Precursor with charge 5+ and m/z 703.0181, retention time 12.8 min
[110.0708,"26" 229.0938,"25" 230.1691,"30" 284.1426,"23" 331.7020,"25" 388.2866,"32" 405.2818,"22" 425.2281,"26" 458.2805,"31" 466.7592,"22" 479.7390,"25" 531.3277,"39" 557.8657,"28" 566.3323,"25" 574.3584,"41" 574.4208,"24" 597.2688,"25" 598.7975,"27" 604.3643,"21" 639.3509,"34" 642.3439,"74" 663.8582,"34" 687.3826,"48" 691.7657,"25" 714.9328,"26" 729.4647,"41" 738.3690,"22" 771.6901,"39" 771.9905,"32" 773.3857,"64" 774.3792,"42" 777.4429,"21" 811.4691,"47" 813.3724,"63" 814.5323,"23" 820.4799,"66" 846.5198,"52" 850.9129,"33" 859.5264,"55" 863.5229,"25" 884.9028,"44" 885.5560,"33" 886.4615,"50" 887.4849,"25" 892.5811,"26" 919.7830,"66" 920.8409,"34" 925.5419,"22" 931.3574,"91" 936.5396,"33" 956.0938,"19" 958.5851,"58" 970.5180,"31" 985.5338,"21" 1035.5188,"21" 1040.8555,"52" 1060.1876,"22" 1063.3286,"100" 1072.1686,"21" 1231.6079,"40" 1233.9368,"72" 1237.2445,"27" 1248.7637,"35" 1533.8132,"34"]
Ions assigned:
557.87  y5(2+)
642.34  b3
773.39  b4
886.46  b5
985.53  b6
936.54  b11(2+)
Leading candidate: (tmtpro)-SYSMIVNNLLK(tmtpro)PISVEGSSK(tmtpro)K(tmtpro) - 90%
Modified residues: a TMTpro tag on the N-terminus, a TMTpro tag on K11, a TMTpro tag on K20 and a TMTpro tag on K21
Formula: C133[13C]28H272N30[15N]8O44S
Monoisotopic mass: 3510.0638 Da
Share of listed intensity explained: 11%
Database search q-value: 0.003
Taxon: Homo sapiens
Precursor neutral mass: 3510.054 Da
Residues the ladder does not order: S1-S3, N7-K11, P12-E16, G17-K21

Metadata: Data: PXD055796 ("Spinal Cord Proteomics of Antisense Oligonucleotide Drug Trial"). Taxon: Homo sapiens. Sample details: run type: fraction series; material: spinal cord tissue; extract: high-pH reversed-phase peptide fraction; fraction: 58. Protease for the digest: trypsin. Spectra were acquired by HCD fragmentation; the instrument was Orbitrap Astral.